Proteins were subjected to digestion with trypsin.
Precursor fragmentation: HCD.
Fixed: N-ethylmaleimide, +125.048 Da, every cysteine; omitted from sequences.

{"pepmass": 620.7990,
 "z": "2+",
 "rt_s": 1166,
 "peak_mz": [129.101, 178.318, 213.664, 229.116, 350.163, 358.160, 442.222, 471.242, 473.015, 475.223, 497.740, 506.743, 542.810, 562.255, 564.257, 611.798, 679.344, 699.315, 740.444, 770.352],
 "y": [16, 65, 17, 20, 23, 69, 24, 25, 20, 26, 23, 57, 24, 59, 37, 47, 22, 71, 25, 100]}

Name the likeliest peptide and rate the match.
#1 LDELAHSGNER (confidence 0.99)

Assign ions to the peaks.
229.12 is b2, 350.16 is y6^2+, 358.16 is b3, 442.22 is y8^2+, 471.24 is b4, 475.22 is y4, 497.74 is y9-18^2+, 506.74 is y9^2+, 562.26 is y5, 564.26 is y10^2+, 611.80 is parent-18^2+, 679.34 is b6, 699.32 is y6, 770.35 is y7

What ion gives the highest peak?
The signal at m/z 770.352 is annotated y7: the last 7 residues (AHSGNER), charge 1+.

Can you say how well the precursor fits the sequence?
Calculation gives m/z 620.7995, hence an error of -0.7 ppm.